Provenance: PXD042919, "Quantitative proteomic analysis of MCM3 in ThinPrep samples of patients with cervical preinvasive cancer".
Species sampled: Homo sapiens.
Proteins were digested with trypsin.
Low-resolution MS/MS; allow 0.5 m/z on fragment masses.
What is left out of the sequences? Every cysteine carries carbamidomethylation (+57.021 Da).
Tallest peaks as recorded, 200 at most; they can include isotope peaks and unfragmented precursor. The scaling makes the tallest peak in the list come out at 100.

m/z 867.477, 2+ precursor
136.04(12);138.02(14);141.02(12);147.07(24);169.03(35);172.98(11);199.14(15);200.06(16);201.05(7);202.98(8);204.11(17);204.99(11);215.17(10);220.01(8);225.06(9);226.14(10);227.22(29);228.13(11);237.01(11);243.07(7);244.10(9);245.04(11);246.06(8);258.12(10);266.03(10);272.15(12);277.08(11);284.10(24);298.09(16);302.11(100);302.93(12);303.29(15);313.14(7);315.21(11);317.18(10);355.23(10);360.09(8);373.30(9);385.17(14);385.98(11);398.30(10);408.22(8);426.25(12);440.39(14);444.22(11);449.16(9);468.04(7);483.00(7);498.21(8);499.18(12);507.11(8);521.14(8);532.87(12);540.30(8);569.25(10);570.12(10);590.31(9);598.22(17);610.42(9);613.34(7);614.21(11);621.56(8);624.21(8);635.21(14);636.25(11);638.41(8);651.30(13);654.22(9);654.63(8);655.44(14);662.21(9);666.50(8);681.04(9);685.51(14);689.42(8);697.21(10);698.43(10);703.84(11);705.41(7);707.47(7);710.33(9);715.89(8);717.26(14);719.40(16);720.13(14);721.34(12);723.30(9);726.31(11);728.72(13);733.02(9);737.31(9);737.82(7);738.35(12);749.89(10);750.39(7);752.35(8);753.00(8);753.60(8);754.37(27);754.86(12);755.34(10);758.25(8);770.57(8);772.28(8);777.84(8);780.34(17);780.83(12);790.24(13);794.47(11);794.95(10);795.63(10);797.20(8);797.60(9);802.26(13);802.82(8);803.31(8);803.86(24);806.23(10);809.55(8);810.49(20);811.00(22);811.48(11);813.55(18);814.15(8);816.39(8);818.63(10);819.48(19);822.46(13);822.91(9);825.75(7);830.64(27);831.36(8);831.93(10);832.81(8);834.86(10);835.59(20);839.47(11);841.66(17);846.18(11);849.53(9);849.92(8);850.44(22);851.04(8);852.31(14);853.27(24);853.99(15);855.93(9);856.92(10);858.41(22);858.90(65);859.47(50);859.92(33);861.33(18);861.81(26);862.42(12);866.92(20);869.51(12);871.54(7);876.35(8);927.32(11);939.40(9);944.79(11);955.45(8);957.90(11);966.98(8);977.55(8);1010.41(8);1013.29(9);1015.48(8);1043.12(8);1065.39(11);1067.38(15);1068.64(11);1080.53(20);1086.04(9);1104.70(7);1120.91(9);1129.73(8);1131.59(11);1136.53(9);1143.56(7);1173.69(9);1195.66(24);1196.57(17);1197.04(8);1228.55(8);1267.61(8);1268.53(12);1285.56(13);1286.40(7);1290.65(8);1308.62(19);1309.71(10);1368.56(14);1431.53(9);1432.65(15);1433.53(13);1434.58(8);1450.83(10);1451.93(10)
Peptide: LLAQIQQERPLCHK (near certain)
Formula: C75H128N24O21S; Intensity explained: 13%; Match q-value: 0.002; From protein: Repetin (RPTN, Q6XPR3); Position in protein: 662-675; Taxon: Homo sapiens; Order taken from the database: I5-Q7, P10-L11
Assignments: y(1) (147.07); a(2) (199.14); b(2) (227.22); y(2) (284.10); b(3) (298.09); b(4)-H2O (408.22); b(4) (426.25); y(3) (444.22); y(5) (654.22); y(6) (810.49); precursor-H2O++ (858.90); y(7) (939.40); b(9) (1080.53); b(11) or y(10)-H2O (1290.65); y(10) (1308.62); y(10) iso1 (1309.71); b(12) (1450.83); b(12) iso1 (1451.93)